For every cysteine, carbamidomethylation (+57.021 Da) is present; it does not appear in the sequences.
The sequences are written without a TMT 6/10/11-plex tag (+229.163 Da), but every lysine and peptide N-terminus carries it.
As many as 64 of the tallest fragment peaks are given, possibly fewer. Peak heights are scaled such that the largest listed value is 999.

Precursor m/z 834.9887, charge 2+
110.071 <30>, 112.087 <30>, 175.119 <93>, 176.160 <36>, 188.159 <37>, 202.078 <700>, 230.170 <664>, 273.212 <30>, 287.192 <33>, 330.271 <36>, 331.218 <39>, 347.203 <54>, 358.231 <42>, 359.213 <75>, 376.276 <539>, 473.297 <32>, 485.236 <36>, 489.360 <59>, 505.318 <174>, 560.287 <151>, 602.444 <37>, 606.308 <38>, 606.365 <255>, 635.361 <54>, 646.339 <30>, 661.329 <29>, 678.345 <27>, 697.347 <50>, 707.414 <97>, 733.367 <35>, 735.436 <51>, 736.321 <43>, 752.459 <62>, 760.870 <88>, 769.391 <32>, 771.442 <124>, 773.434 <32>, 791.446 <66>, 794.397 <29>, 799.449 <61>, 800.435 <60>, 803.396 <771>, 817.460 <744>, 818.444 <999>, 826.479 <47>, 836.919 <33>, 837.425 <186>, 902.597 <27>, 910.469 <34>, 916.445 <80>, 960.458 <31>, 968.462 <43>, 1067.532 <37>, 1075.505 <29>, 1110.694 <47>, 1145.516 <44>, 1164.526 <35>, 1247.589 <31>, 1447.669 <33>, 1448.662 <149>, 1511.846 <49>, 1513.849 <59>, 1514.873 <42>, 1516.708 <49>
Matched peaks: 376.276 y1 +K, 489.360 y2 +L, 602.444 y3 +I, 287.192 b1 +G, 358.231 b2 +A, 560.287 b4 +SD, 697.347 b5 +H, 968.462 b8 +AAE, 1067.532 b9 +V, 826.479 precursor-17(2+), 110.071 imm H, 230.170 cleaved tag
Putative IDs:
- GASDHAAEVILK, 90%
Modifications: only the fixed ones
Molecular formula: C68[13C]8H127N17[15N]2O22
Explained intensity: 22%
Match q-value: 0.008
Measured neutral mass: 1667.963 Da
Stretches of unproven order: S3-D4, A6-E8

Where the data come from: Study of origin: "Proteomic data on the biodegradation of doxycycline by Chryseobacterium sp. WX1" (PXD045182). Sample species: Chryseobacterium sp. P567. Sample conditions: strain: WX1; material: cells; time: 24 h; medium: doxycycline degradation medium. Enzyme: trypsin. Fragment spectra were generated by HCD and measured on Orbitrap Exploris 480.